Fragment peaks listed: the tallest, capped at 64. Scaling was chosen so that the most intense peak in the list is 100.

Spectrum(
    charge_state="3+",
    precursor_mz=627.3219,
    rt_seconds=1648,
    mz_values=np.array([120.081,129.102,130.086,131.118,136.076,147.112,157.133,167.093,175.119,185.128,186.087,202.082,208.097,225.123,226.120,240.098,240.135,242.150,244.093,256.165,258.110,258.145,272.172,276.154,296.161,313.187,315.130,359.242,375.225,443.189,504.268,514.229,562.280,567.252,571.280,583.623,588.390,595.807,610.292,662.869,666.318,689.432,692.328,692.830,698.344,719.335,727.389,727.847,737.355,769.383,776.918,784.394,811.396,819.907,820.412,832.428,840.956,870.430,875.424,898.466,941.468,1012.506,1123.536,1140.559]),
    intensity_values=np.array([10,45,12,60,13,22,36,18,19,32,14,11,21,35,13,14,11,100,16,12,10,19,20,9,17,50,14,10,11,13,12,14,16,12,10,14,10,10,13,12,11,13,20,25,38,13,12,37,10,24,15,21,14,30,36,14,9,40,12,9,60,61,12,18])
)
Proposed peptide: LQALANEQAATAH[Carbamidomethyl]EVEK, good
Monoisotopic mass: 1878.9436 Da | Backbone bonds with an ion: 14 of 16 | Precursor neutral mass: 1878.944 Da | Residues whose order the peaks leave open: L1-Q2, N6-E7
Ions assigned: 242.150 = b2 | 1012.506 = y9 | 941.468 = y8 | 313.187 = b3 | 129.102 = y1-H2O | 870.430 = y7 | 698.344 = y5 | 727.847 = y13^2+ | 820.412 = y15^2+ M+1 | 157.133 = int(AL-CO) | 225.123 = b2-NH3 | 185.128 = int(AL) | 819.907 = y15^2+ | 692.830 = y12^2+ M+1 | 769.383 = y6 | 147.112 = y1 | 784.394 = y14^2+ | 692.328 = y12^2+ | 258.145 = y2-H2O | 1140.559 = y10 | 296.161 = b3-NH3 | 244.093 = int(NE) | 811.396 = y15-NH3^2+ | 186.087 = int(AN) | 315.130 = int(ANE) | 240.098 = int(EQ-H2O) | 443.189 = int(ANEQ) | 719.335 = y13-NH3^2+ | 130.086 = y1-NH3 | 504.268 = y4 | 875.424 = y16-NH3^2+ | 256.165 = int(ALA) | 1123.536 = y10-NH3 | 375.225 = y3 | 258.110 = int(EQ) | 276.154 = y2

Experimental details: Source species: Mus musculus. Sample details: material: keratinocytes; genotype: Cre-inducible TurboID-MAP3K1 transgenic. Digestion was done with trypsin. Acquisition details: instrument Orbitrap Eclipse, fragmentation HCD.